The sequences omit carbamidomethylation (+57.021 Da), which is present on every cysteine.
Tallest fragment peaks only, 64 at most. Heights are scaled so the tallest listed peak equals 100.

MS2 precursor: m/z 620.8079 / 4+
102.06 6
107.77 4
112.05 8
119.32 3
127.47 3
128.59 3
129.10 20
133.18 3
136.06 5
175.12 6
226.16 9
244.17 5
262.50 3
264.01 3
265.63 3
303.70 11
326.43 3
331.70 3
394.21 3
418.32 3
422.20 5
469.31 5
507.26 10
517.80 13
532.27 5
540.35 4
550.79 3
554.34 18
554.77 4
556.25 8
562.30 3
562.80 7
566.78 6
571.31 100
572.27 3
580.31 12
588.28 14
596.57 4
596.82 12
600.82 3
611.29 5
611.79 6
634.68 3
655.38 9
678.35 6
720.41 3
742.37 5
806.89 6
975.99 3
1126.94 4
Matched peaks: no assignments
Candidate sequences: no confident match
Measured neutral mass: 2479.202 Da

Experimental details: Origin (species): Homo sapiens. Conditions of this sample: material: cultured cells (cell line). The measurements were made on Q Exactive HF.